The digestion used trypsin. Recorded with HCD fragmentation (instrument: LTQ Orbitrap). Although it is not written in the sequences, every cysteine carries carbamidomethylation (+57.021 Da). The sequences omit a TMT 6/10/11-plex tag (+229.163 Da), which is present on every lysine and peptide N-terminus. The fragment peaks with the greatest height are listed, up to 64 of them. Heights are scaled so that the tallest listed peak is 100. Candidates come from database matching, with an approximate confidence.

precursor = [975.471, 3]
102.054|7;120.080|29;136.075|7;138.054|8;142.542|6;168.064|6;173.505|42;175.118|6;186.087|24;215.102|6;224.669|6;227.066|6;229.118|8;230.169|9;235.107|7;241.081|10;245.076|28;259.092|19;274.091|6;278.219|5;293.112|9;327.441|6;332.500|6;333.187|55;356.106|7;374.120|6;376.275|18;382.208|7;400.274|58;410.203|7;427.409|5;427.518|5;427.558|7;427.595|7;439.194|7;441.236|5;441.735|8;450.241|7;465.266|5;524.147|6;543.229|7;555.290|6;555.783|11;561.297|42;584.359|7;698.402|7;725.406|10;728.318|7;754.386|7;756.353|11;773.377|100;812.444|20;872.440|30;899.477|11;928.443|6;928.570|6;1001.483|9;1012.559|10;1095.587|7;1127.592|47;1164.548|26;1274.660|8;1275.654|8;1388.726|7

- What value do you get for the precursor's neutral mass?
  The m/z less the proton mass (1.00728), all multiplied by 3, is 2923.391 Da.

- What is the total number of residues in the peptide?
  A total of 24 residues.

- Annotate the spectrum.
  y1 (175.118), y3 (333.187), y5 (561.297), y7 (773.377), y8 (872.440), y9 (1001.483), y10 (1164.548), b2 (400.274), b4 (584.359), b5 (698.402), b6 (812.444), b7 (899.477), b8 (1012.559), b9 (1127.592), b10 (1274.660), y7-17 (756.353), int. DE-18 (227.066), int. LD (229.118), int. EE-18 (241.081), int. DE (245.076), int. EE (259.092), int. EY (293.112), int. DEE-18 (356.106), int. DEE (374.120), immonium E (102.054), immonium F (120.080), immonium Y (136.075), intact tag (230.169), b10 isotope (1275.654)

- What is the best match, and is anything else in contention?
  GLPSNNSLDFLDEEYEVPDLDGTR [confident]